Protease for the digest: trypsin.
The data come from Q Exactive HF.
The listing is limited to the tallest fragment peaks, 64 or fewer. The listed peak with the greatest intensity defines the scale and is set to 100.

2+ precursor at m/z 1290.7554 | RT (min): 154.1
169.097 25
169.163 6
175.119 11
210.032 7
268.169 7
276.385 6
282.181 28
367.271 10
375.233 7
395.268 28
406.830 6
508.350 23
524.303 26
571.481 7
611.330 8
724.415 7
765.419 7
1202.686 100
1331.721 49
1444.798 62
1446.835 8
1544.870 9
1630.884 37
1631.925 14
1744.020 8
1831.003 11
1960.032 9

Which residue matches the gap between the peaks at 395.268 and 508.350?
The peaks are 113.082 apart, matching leucine or isoleucine (L/I) with residue mass 113.084.

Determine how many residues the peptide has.
Its length is 23 residues.

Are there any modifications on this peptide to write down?
No, none to report.

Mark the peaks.
y1 175.119, y3 375.233, y6 765.419, y10 1202.686, y11 1331.721, y12 1444.798, y14 1630.884, y15 1744.020, y16 1831.003, y17 1960.032, b4 395.268, b5 508.350, a4 367.271, int(PA) 169.097, int(IPA) 282.181, int(PALLE) 524.303

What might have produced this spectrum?
LIPALLESLSVLEPQVLNYLSLR
P(correct): 99%

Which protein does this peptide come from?
Proteasome adapter and scaffold protein ECM29 (ECPAS, Q5VYK3), residues 1296 to 1318.

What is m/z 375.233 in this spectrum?
The m/z 375.233 peak is y3, meaning the last 3 residues (SLR), charge 1+.

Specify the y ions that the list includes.
y1, y3, y6, y10, y11, y12, y14, y15, y16 and y17.